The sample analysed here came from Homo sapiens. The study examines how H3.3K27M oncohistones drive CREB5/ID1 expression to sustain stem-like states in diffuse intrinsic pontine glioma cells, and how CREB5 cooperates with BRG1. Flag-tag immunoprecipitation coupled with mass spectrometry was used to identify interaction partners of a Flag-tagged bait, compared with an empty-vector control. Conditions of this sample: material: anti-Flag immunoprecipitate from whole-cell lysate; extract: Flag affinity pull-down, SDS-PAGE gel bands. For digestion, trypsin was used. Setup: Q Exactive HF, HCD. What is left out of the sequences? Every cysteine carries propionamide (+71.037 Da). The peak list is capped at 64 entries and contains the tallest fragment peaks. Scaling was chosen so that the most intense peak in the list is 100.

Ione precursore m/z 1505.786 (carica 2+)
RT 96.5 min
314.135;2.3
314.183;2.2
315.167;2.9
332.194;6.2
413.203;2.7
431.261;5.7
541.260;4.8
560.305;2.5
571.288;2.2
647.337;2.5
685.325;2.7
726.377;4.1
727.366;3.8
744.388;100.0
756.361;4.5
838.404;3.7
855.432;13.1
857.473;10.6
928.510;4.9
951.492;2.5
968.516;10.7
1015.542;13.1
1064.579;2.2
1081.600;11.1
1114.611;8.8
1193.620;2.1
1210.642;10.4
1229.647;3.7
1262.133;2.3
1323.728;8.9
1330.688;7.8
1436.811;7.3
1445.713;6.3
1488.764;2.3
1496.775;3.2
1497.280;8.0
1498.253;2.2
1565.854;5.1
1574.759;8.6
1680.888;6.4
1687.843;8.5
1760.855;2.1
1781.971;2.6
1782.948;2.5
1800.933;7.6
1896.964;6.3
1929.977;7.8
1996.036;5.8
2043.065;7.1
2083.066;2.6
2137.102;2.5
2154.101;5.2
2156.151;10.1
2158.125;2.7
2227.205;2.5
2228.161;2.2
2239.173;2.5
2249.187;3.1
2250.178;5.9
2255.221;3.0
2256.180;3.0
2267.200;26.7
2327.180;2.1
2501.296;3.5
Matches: {"KQENANAVLLELLEDTDVSAIPSEVQGK": "high"}
Share of listed intensity explained: 93%
Protein: Paraneoplastic antigen Ma2 (PNMA2, Q9UL42)
Location: 58-85
Protein's organism: Homo sapiens
Order not shown by the fragments: K1-A5, Q26-K28
Fragment assignments: y7 (744.388); b21 (2267.200); b8 (855.432); y10 (1015.542); b10 (1081.600); b9 (968.516); y8 (857.473); b11 (1210.642); y20 (2156.151); b12 (1323.728); y11 (1114.611); y15 (1574.759); y16 (1687.843); precursor-NH3²⁺ (1497.280); y13 (1330.688); y18 (1929.977); y17 (1800.933); b13 (1436.811); y19 (2043.065); b15 (1680.888); b17 (1896.964); y14 (1445.713); y3 (332.194); b21-NH3 (2250.178); b18 (1996.036); y4 (431.261); b20 (2154.101); b14 (1565.854); y9 (928.510); int PSEVQ (541.260); b7 (756.361); y7-H2O (726.377); y7-NH3 (727.366); b8-NH3 (838.404); y12 (1229.647); precursor-H2O²⁺ (1496.775); b21-H2O (2249.187); y21 (2255.221); y3-NH3 (315.167); b6 (685.325); int PSEV (413.203); b19 (2083.066); a21 (2239.173); y6 (647.337); b9-NH3 (951.492); y5 (560.305); int PSE (314.135); b5 (571.288); b10-NH3 (1064.579); y3-H2O (314.183); b11-NH3 (1193.620)